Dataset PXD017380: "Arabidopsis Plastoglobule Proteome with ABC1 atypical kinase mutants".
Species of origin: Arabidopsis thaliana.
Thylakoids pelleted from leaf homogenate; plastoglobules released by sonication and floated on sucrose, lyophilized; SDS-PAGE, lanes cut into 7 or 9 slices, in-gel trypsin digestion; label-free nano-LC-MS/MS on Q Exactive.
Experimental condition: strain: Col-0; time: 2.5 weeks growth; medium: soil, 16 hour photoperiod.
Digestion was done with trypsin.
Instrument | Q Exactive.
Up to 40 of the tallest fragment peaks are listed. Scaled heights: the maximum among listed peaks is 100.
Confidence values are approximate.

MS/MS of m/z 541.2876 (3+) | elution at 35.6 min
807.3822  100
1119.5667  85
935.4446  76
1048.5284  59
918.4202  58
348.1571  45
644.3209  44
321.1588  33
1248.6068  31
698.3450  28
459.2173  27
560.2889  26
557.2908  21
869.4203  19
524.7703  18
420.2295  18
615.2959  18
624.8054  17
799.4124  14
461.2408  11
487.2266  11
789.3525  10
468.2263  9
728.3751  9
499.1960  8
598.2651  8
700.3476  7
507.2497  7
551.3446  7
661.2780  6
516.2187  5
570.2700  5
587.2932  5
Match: LLFEALQYSHVC(+71.04)K, 0.75
Measured neutral mass: 1620.841 Da
What each peak is: y2 (321.1588) | internal FEA (348.1571) | y3 (420.2295) | y7-H2O++ (459.2173) | internal LFEA (461.2408) | y7++ (468.2263) | internal QYSH (516.2187) | y8++ (524.7703) | y4 (557.2908) | y9++ (560.2889) | y10++ (624.8054) | y5 (644.3209) | y11++ (698.3450) | y6 (807.3822) | y7-NH3 (918.4202) | y7 (935.4446) | y8 (1048.5284) | y9 (1119.5667) | y10 (1248.6068)